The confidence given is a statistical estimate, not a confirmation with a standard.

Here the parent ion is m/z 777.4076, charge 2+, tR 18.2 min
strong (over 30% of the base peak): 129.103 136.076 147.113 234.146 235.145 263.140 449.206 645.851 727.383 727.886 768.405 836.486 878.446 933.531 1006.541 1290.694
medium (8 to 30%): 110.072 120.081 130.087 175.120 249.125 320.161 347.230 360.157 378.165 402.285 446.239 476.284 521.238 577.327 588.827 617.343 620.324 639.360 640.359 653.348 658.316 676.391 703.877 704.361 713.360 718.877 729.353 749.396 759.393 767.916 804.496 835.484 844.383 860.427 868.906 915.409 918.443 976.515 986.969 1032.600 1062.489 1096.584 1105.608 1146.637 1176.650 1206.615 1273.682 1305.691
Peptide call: FTEAVKEMTDRVK (very strong, 99%)
Modified residues: none; Elemental formula: C67H112N18O22S; Precursor mass error: +5.6 ppm; Share of listed intensity explained: 30%; Backbone bonds with an ion: 9 of 12; Neutral mass: 1552.801 Da; Order not shown by the fragments: M8-D10, R11-V12
Explained peaks: [(120.081, "Imm-F"), (129.103, "y1-H2O"), (130.087, "y1-NH3"), (147.113, "y1"), (249.125, "b2"), (360.157, "b3-H2O"), (378.165, "b3"), (402.285, "y3"), (449.206, "b4"), (588.827, "y10++"), (653.348, "y11++"), (703.877, "y12++"), (704.361, "b12++"), (749.396, "y6"), (768.405, "prec-H2O++"), (860.427, "y7-H2O"), (878.446, "y7"), (918.443, "b8-H2O"), (1006.541, "y8"), (1105.608, "y9"), (1176.650, "y10"), (1305.691, "y11")]
Likely co-fragmented peptide: VGVTHVELHTGHFADAPDAAER, charge 3, m/z 777.05; its peaks: y1 175.120, y4 446.239, y6 658.316, y7 729.353, y8 844.383, y10 1062.489

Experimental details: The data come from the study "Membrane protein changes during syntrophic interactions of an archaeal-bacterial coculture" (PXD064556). Species listed for the study: Nitratidesulfovibrio vulgaris str. Hildenborough and Methanococcus maripaludis S2. Recorded for this sample: material: whole cells; medium: CCMA medium, anaerobic, 37 °C; time: stationary phase. Digested with trypsin. Fragmentation: HCD; instrument: Orbitrap Exploris 480.